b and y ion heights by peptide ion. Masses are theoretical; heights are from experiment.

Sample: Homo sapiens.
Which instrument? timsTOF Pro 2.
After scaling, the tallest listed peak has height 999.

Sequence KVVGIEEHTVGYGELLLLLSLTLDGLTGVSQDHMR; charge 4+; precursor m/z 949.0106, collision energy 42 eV
m/z 327.239 h 356 ion b3+
m/z 600.793 h 169 ion y11++
m/z 658.307 h 830 ion y12++
m/z 755.430 h 203 ion b7+
m/z 765.372 h 847 ion y14++
m/z 773.336 h 356 ion y6+
m/z 806.422 h 999 ion b15++
m/z 862.965 h 169 ion b16++
m/z 872.404 h 559 ion y7+
m/z 892.489 h 762 ion b8+
m/z 919.507 h 186 ion b17++
m/z 929.426 h 999 ion y8+
m/z 978.515 h 677 ion y18++
m/z 1030.474 h 356 ion y9+
m/z 1035.057 h 863 ion y19++
m/z 1092.605 h 593 ion b10+
m/z 1143.557 h 254 ion y10+
m/z 1200.579 h 390 ion y11+
m/z 1212.662 h 745 ion y22++
m/z 1351.215 h 491 ion y25++
m/z 1400.749 h 796 ion y26++

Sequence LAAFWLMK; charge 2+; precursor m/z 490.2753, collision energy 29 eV
m/z 185.128 h 457 ion b2+
m/z 256.166 h 432 ion b3+
m/z 278.153 h 999 ion y2+
m/z 391.237 h 254 ion y3+
m/z 403.234 h 305 ion b4+
m/z 577.317 h 415 ion y4+
m/z 589.313 h 559 ion b5+
m/z 724.385 h 102 ion y5+
m/z 795.422 h 406 ion y6+
m/z 833.438 h 203 ion b7+
m/z 866.459 h 262 ion y7+

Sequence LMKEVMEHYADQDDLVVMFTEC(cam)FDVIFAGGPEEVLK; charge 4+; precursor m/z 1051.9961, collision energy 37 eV
m/z 523.779 h 999 ion y10++
m/z 714.403 h 413 ion y6+
m/z 738.336 h 190 ion b12++
m/z 771.425 h 190 ion y7+
m/z 828.446 h 844 ion y8+
m/z 899.483 h 706 ion y9+
m/z 1008.974 h 482 ion b17++
m/z 1046.552 h 396 ion y10+
m/z 1148.028 h 413 ion b19++
m/z 1159.636 h 827 ion y11+
m/z 1523.671 h 413 ion b25++